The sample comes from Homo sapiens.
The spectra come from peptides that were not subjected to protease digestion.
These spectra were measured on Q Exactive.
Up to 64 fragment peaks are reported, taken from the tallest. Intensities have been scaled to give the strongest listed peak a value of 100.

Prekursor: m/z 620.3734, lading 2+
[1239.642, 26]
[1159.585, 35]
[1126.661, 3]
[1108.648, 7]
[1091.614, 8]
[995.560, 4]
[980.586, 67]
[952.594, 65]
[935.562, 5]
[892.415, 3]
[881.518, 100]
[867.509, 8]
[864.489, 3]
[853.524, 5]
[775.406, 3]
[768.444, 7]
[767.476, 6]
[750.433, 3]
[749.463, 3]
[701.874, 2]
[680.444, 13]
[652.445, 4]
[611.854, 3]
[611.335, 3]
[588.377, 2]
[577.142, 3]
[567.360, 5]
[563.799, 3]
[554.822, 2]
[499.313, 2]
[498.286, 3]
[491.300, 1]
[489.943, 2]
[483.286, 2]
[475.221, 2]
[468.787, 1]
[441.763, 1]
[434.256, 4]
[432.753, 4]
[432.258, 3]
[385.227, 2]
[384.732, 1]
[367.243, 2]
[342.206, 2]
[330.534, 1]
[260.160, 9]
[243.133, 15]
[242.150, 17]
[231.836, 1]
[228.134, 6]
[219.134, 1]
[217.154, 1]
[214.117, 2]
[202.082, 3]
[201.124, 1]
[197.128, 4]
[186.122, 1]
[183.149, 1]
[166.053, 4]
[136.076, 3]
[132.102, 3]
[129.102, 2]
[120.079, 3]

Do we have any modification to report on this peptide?
No.

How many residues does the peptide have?
11 residues in total.

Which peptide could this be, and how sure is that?
IPRISISNVQL
ID confidence: 99%
Not ruled out: none found

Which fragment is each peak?
ion	m/z
y(1)	132.10
y(2)	260.16
y(10)	1126.66
b(3)	367.24
b(5)	567.36
b(6)	680.44
b(7)	767.48
b(8)	881.52
b(9)	980.59
b(10)	1108.65
b(10)²⁺	554.82
y(2)-H2O	242.15
y(2)-NH3	243.13
y(3)-NH3	342.21
b(7)-H2O	749.46
b(8)-NH3	864.49
b(8)-H2O²⁺	432.26
b(8)-NH3²⁺	432.75
b(10)-NH3	1091.61
a(2)	183.15
a(6)	652.45
a(8)	853.52
a(9)	952.59
prec-NH3²⁺	611.85
NV-CO internal	186.12
IS internal	201.12
SN internal	202.08
NV internal	214.12
VQ internal	228.13

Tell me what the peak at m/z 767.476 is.
m/z 767.476 corresponds to b(7), i.e. the first 7 residues (IPRISIS), charge 1+.

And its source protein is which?
Importin-13 (IPO13, O94829), residues 495 to 505.

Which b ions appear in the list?
b3, b5, b6, b7, b8, b9 and b10.

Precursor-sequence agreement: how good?
A theoretical m/z of 620.3746 puts the error at -2.0 ppm.